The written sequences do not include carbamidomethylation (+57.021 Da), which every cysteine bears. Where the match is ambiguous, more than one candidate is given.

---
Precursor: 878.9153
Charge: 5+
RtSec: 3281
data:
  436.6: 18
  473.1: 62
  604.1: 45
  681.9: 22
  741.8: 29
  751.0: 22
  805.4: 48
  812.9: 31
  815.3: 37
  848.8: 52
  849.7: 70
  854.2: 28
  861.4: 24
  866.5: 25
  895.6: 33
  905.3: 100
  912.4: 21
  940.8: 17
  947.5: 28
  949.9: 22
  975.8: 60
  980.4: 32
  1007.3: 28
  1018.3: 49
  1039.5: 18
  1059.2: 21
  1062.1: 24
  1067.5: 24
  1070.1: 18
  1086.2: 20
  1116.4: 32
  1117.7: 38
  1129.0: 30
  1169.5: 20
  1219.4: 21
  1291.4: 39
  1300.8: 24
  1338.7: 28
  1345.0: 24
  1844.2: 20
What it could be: {"FSEMMDHMGGDEDVDLPEVDGADDDS[Phospho]QDS[Phospho]DDEKMPDLE": 0.90}
Modifications: phosphorylation on S26 and phosphorylation on S29
Precursor error: +2.2 ppm
Intensity explained: 44%
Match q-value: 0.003
Stretches of unproven order: F1-D13, V14-D15, P17-E18, D20-A22, D24-D31, E32-K33, P35-E38
Identified fragments: 473.1 = y4, 604.1 = y5 +M, 861.4 = y7 +EK, 949.9 = y15²⁺, 1007.3 = y16²⁺ +D, 1129.0 = y19²⁺ +DGA, 1291.4 = y22²⁺ +PEV, 741.8 = b13²⁺, 848.8 = b15²⁺ +VD, 905.3 = b16²⁺ +L, 1018.3 = b18²⁺ +PE, 1169.5 = y20-H2O²⁺, 1059.2 = b19-H2O²⁺, 1116.4 = b20-H2O²⁺, 1345.0 = b36-H3PO4³⁺

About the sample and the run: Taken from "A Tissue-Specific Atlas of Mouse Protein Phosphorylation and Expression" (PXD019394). In terms of species, the sample is from Mus musculus. Experimental condition: run type: fraction series; material: testis; extract: phosphopeptides, SCX-IMAC enrichment; fraction: 4. The protease here was trypsin. How were the spectra acquired? On LTQ Orbitrap, using CID. MS2 resolution: low (0.5 m/z tolerance).